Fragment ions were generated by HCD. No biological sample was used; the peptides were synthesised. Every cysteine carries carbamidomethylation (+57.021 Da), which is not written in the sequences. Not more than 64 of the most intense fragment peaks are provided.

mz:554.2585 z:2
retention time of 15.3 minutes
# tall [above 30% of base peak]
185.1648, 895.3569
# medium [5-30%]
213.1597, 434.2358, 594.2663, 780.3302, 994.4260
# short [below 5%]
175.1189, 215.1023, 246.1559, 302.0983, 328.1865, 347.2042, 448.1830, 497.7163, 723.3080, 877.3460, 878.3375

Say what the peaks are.
175.1189 y1, 246.1559 y2, 347.2042 y3, 434.2358 y4, 594.2663 y5, 723.3080 y6, 780.3302 y7, 895.3569 y8, 448.1830 y8++, 994.4260 y9, 497.7163 y9++, 213.1597 b2, 328.1865 b3, 877.3460 y8-H2O, 878.3375 y8-NH3, 185.1648 a2, 215.1023 int VD, 302.0983 int DGE

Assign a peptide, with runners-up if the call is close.
LVDGECSTAR
Assignment confidence: confident

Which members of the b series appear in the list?
b2 and b3.

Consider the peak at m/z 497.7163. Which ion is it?
m/z 497.7163 is due to y9++, that is, the last 9 residues (VDGECSTAR), charge 2+.

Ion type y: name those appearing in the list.
y1, y2, y3, y4, y5, y6, y7, y8 and y9.